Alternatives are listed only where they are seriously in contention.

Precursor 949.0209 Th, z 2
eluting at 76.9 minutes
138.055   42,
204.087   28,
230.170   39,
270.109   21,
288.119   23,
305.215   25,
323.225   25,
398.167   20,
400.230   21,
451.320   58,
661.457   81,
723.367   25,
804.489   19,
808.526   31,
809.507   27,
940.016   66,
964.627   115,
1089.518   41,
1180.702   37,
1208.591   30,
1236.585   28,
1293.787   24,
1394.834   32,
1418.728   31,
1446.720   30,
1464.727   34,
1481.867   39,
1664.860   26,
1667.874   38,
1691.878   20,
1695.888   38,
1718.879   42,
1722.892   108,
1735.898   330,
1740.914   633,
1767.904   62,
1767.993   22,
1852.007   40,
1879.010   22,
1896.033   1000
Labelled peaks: 451.320 y1; 661.457 y3; 808.526 y4; 964.627 y5; 1180.702 y7; 1293.787 y8; 1394.834 y9; 1481.867 y10; 1767.993 y13; 288.119 b3; 1089.518 b10; 1236.585 b11; 1446.720 b13; 270.109 b3-H2O; 398.167 b4-H2O; 1208.591 a11; 1418.728 a13; 940.016 precursor-H2O++; 305.215 tag ion
Possible identities: {"[+42.0106]-SGTQSTITDRFPLK[+304.2071]": "99%"}
Chemical formula: C77[13C]7H138N20[15N]2O27
Calculated monoisotopic mass: 1896.0277 Da
Mass error: -0.3 ppm
Intensity explained: 22%
Bonds covered: 10 of 13
Observed mass: 1896.027 Da

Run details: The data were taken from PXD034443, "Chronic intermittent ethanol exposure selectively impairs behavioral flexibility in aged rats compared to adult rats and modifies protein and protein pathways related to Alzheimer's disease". organism=Rattus norvegicus. Sample conditions: material: hippocampus; time: young adult (8 weeks old at start); tmt mix: ethanol gavage and water gavage rats; fraction: 2. The proteins had been digested by trypsin. Acquisition was done on Q Exactive HF.